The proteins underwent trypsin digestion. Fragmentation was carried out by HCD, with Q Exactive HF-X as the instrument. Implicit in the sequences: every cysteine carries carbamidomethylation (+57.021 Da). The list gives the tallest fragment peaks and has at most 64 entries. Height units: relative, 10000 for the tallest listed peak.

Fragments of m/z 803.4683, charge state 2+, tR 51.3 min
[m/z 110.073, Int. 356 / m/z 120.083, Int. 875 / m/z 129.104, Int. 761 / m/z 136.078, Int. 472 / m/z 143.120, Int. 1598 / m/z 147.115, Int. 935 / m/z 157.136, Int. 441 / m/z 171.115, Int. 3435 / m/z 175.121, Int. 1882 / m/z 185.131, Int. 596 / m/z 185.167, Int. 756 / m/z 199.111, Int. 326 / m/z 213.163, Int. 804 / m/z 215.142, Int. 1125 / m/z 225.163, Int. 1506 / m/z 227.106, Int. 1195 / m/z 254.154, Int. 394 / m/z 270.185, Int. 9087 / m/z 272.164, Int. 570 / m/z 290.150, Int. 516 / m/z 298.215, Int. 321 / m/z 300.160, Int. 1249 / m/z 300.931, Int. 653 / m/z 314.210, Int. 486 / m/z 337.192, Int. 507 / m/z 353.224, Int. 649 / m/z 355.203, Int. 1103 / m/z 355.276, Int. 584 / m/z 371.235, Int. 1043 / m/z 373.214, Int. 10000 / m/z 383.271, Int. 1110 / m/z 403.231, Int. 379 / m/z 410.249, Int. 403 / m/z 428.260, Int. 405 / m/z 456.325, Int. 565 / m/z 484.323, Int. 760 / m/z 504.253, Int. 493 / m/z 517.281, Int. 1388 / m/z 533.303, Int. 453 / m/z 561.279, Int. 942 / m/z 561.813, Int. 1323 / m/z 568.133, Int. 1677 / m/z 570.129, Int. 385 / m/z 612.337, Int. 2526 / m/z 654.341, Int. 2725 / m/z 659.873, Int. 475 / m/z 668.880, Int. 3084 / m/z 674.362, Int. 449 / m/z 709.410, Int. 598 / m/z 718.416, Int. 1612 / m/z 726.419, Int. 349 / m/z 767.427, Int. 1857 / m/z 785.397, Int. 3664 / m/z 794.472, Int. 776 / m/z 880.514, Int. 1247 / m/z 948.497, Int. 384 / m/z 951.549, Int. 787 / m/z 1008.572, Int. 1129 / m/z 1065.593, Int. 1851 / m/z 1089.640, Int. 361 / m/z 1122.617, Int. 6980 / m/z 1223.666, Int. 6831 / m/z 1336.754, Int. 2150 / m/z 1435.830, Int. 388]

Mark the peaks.
110.07 → imm. H
143.12 → a2
157.14 → internal AL-CO
171.12 → b2
175.12 → y1
185.13 → internal AL
185.17 → internal IV-CO
213.16 → internal IV
215.14 → internal LT
254.15 → internal LTG-H2O
270.19 → b3
272.16 → internal LTG
290.15 → y2
298.22 → internal ALL
314.21 → internal VLT
355.28 → a4
371.24 → internal VLTG
383.27 → b4
403.23 → y3
456.33 → a5
484.32 → b5
517.28 → y4
533.30 → y10²⁺
561.81 → y11²⁺
612.34 → y12²⁺
654.34 → y5
659.87 → y13-H2O²⁺
668.88 → y13²⁺
709.41 → y14-H2O²⁺
718.42 → y14²⁺
726.42 → b9
767.43 → y6
880.51 → y7
951.55 → y8
1008.57 → y9
1065.59 → y10
1122.62 → y11
1223.67 → y12
1336.75 → y13
1435.83 → y14

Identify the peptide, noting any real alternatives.
GIVLTGGGALLHNIDR, probability 99%